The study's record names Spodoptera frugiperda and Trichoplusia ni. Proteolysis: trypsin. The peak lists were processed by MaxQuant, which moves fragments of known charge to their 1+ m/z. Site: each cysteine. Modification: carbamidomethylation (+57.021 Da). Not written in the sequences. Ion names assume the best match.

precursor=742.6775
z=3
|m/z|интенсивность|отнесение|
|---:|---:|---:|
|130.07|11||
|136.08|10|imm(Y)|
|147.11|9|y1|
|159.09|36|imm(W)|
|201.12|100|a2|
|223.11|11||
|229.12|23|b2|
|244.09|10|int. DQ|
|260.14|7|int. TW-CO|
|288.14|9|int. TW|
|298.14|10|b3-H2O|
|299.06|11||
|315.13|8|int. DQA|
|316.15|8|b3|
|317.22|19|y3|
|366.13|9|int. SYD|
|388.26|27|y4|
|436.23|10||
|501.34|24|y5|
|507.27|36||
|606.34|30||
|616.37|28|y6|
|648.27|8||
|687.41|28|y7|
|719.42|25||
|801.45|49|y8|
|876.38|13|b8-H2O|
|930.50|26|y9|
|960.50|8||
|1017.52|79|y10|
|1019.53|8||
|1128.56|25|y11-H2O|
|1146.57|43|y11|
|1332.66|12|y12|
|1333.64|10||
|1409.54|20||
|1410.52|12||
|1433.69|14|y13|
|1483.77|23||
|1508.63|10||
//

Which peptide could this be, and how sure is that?
DLSYDQATWESENADIAGLK
Confidence: 0.99

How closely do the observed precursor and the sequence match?
The computed m/z is 742.6781; the error is therefore -0.8 ppm.

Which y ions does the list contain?
y1, y3, y4, y5, y6, y7, y8, y9, y10, y11, y12 and y13.